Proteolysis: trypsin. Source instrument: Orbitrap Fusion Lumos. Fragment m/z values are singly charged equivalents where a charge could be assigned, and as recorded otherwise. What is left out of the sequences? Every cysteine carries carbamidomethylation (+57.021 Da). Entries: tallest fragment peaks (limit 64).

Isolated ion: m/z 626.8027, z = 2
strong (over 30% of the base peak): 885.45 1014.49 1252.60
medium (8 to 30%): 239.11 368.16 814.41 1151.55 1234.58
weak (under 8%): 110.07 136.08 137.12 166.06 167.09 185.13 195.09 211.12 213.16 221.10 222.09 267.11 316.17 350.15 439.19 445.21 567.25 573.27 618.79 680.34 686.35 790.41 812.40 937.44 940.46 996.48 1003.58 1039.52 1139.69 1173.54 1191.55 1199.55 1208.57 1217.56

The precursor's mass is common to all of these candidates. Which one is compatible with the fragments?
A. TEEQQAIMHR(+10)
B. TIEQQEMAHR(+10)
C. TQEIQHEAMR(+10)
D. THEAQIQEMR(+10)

D fits best.

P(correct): 0.99
What each peak is:
185.13 → y1
316.17 → y2
445.21 → y3
573.27 → y4
686.35 → y5
814.41 → y6
885.45 → y7
1014.49 → y8
1151.55 → y9
239.11 → b2
368.16 → b3
439.19 → b4
567.25 → b5
680.34 → b6
937.44 → b8
996.48 → y8-H2O
221.10 → b2-H2O
350.15 → b3-H2O
211.12 → a2
1252.60 → precursor
267.11 → internal-HE
110.07 → imm. H